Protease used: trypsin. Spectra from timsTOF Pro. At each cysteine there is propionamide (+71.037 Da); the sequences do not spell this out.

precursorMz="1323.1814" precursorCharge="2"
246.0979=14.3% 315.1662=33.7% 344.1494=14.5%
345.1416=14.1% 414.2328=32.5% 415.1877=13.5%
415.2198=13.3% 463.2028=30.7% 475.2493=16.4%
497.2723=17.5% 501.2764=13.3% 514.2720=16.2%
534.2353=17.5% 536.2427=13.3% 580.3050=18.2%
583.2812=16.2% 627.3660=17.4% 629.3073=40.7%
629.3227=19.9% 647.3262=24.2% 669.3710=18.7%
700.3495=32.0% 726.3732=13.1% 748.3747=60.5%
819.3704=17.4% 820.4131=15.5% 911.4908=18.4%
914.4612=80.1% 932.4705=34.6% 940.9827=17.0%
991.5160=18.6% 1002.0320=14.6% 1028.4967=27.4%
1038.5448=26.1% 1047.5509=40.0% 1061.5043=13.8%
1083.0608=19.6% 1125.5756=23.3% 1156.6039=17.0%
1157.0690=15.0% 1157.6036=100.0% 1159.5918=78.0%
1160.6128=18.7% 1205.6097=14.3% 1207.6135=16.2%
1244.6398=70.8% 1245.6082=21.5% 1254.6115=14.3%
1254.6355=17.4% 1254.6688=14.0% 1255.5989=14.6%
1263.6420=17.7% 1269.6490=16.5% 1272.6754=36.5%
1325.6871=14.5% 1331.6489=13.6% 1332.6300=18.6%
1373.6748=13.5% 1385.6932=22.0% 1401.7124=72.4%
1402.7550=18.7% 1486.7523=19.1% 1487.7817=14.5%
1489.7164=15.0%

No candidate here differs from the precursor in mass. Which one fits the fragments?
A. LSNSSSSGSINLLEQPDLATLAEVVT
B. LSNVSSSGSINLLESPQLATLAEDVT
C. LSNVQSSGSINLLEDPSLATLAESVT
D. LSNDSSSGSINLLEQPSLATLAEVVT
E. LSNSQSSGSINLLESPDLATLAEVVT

Candidate B.

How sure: very strong
Ion assignments: 463.2028 -> y4+, 534.2353 -> y5+ +A, 647.3262 -> y6+ +L, 748.3747 -> y7+ +T, 1157.6036 -> y11+, 1244.6398 -> y12+ +S, 1373.6748 -> y13+ +E, 1486.7523 -> y14+ +L, 315.1662 -> b3+ +LSN, 414.2328 -> b4+ +V, 501.2764 -> b5+ +S, 819.3704 -> b9+, 932.4705 -> b10+ +I, 1159.5918 -> b12+ +NL, 1272.6754 -> b13+ +L, 1401.7124 -> b14+ +E, 629.3073 -> y6-H2O+, 914.4612 -> b10-H2O+, 1028.4967 -> b11-H2O+, 1254.6688 -> b13-H2O+, 415.2198 -> TLAE internal